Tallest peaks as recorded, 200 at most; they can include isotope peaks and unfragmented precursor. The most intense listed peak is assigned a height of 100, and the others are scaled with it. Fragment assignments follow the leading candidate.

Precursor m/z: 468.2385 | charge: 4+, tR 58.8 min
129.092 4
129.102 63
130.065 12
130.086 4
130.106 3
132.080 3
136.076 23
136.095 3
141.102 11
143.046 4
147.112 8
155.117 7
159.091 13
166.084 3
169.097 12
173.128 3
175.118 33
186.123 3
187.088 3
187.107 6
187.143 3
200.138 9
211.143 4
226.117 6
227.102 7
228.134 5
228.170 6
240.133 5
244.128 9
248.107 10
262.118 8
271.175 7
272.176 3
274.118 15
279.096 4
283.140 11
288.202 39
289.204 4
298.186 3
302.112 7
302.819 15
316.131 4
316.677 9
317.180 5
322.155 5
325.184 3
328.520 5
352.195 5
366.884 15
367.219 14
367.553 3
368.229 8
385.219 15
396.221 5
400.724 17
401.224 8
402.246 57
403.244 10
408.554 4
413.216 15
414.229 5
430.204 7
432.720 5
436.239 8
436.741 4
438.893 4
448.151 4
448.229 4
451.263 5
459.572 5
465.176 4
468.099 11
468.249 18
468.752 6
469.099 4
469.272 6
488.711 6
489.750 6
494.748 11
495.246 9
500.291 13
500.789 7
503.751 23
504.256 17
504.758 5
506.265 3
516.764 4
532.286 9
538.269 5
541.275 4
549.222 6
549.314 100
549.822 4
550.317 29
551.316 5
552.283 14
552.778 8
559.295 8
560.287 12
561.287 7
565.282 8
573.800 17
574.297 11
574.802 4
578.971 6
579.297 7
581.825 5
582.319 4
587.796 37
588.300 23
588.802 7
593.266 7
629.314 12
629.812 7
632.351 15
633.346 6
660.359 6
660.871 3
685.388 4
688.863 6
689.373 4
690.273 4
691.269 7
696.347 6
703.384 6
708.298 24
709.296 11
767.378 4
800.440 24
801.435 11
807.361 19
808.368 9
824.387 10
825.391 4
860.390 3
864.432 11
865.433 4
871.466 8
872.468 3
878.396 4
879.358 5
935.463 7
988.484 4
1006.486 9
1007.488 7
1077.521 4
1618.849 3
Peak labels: 136.076 [immonium Y], 141.102 [int. AP-CO], 159.091 [immonium W], 169.097 [int. AP], 175.118 [y1], 200.138 [int. KA], 226.117 [b2-H2O], 227.102 [b2-NH3], 228.134 [int. NI], 228.170 [int. VK], 240.133 [int. APA], 244.128 [b2], 262.118 [int. FN], 271.175 [y2-NH3], 274.118 [int. DW-CO], 279.096 [int. YD], 288.202 [y2], 289.204 [y2 isotope], 302.112 [int. DW], 316.131 [int. PAM[Oxidation]], 368.229 [int. KAPA], 385.219 [y3-NH3], 400.724 [y7-CH4SO^2+], 401.224 [y7-CH4SO^2+ isotope], 402.246 [y3], 430.204 [b3], 432.720 [y7^2+], 465.176 [int. DWY], 494.748 [b8-H2O^2+], 495.246 [b8-H2O^2+ isotope], 500.291 [y9-CH4SO^2+], 500.789 [y9-CH4SO^2+ isotope], 503.751 [b8^2+], 504.256 [b8^2+ isotope], 504.758 [b8^2+ 2nd isotope], 532.286 [y9^2+], 549.314 [y4], 549.822 [y10-CH4SO^2+], 550.317 [y4 isotope], 551.316 [y4 2nd isotope], 552.283 [b9^2+], 581.825 [y10^2+], 587.796 [b10^2+], 588.300 [b10^2+ isotope], 588.802 [b10^2+ 2nd isotope], 593.266 [b4], 632.351 [y5-CH4SO], 690.273 [b5-H2O], 691.269 [b5-NH3], 696.347 [y5], 703.384 [y6-CH4SO], 708.298 [b5], 709.296 [b5 isotope], 767.378 [y6], 800.440 [y7-CH4SO], 807.361 [b6], 808.368 [b6 isotope], 864.432 [y7], 865.433 [y7 isotope], 935.463 [b7], 988.484 [b8-H2O], 1006.486 [b8], 1007.488 [b8 isotope]
Candidate: KDWYDVKAPAM[Oxidation]FNIR
Match confidence: very high, 99%
Also possible: none close
Calculated mass: 1868.9243 Da | Error: +0.3 ppm | Neutral mass: 1868.925 Da

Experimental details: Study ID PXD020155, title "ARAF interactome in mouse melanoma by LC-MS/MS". The origin of the sample is Mus musculus. Conditions of this sample: strain: NRAS-mutated mouse melanoma cells; material: cultured melanoma cells; medium: HAM F-12 with 10% fetal bovine serum; extract: anti-ARAF immunoprecipitation, on-bead tryptic digest. Protein cleavage by trypsin. Fragmentation: HCD; instrument: Q Exactive HF-X.